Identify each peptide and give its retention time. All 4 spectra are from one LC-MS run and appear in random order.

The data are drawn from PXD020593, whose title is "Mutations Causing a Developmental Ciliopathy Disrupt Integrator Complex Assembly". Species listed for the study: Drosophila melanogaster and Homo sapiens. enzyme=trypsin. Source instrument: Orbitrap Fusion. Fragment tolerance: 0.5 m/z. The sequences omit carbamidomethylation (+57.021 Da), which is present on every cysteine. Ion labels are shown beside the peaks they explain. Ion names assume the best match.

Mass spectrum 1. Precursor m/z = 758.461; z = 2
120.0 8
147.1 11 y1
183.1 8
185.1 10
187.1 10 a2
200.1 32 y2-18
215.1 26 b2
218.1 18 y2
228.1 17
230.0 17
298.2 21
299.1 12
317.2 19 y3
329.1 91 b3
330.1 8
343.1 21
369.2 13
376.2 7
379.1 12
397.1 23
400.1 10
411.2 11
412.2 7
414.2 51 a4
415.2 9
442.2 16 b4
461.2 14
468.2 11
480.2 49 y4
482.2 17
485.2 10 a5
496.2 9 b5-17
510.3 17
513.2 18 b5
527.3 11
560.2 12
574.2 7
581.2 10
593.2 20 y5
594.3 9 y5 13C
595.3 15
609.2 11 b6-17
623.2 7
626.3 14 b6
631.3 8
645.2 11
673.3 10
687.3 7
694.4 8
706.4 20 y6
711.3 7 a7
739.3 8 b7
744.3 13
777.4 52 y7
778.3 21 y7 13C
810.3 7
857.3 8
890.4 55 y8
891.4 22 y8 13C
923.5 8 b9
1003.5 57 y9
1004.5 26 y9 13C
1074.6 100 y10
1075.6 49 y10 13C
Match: VDNIALLALIYVAK
Estimated confidence: 99%
Elution time: 38.4 minutes

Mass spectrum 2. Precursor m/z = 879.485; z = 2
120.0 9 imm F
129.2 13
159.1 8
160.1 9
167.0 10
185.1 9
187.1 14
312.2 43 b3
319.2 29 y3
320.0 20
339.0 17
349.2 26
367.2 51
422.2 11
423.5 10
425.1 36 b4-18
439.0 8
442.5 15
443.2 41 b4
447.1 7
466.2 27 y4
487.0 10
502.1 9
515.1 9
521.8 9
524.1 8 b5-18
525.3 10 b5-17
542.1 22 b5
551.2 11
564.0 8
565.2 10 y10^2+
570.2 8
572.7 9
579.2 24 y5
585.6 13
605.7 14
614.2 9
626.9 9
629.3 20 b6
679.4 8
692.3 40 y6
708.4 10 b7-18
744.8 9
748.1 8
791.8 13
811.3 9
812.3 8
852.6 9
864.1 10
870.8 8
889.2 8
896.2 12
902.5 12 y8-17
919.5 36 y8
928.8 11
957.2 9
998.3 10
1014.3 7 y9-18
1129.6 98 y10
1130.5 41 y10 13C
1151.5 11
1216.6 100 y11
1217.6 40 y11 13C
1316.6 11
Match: [-17.0265]-QLSMVSPLQVILFGSR
Estimated confidence: 99%
Elution time: 44.9 minutes

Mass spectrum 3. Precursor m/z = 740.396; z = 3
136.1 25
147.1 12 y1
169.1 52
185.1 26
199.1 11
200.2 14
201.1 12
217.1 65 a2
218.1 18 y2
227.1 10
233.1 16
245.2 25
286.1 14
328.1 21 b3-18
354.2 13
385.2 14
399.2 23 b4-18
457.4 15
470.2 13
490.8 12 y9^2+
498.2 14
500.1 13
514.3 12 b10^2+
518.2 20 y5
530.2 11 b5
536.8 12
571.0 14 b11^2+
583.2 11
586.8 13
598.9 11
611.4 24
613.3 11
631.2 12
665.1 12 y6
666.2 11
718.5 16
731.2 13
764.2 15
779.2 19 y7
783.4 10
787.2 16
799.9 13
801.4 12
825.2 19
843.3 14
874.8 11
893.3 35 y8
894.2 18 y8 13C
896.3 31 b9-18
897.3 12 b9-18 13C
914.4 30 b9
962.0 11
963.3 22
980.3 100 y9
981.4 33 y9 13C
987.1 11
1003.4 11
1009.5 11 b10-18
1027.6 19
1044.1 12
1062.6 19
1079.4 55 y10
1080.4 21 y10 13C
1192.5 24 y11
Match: LMTALVDVALLVSNNFDNAAK
Estimated confidence: 99%
Elution time: 41.3 minutes

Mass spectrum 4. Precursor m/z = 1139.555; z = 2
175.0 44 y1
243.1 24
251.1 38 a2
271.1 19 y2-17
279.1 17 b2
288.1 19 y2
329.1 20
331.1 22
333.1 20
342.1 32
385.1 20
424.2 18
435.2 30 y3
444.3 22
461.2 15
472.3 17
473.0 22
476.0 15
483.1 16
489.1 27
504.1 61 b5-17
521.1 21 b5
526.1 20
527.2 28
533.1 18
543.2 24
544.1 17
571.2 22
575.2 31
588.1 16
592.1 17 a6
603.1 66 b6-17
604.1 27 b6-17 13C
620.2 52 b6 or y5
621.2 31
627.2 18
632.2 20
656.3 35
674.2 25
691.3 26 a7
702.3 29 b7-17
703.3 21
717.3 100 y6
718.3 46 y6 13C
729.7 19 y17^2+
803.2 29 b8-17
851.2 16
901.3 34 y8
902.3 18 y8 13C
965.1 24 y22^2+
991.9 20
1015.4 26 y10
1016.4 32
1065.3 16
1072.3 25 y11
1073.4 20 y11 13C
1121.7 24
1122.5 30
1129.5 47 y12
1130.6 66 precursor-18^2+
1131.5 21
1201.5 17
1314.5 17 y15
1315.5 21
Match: MFAGNVVTGSGGAGGGGPSPGQFLR
Estimated confidence: 99%
Elution time: 26.6 minutes